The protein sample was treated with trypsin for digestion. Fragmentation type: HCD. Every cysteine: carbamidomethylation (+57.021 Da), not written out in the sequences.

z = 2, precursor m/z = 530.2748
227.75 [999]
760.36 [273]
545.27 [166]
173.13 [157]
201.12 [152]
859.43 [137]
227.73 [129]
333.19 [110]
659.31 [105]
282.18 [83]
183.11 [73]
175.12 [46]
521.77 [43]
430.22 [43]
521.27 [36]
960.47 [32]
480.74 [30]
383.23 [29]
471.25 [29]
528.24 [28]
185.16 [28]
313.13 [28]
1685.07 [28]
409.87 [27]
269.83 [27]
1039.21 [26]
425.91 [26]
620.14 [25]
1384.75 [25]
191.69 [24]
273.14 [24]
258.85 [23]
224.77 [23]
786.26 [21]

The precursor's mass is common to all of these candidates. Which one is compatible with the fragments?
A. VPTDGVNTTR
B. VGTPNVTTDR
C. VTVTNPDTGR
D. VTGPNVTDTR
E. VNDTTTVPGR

The answer is VTVTNPDTGR, option C.

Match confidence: confident, 99%
Peak assignments: y1 at 175.12, y3 at 333.19, y5 at 545.27, y5(2+) at 273.14, y6 at 659.31, y7 at 760.36, y8 at 859.43, y8(2+) at 430.22, y9 at 960.47, y9(2+) at 480.74, b2 at 201.12, y5-NH3 at 528.24, b2-H2O at 183.11, b3-H2O at 282.18, b4-H2O at 383.23, a2 at 173.13, precursor-H2O(2+) at 521.27, precursor-NH3(2+) at 521.77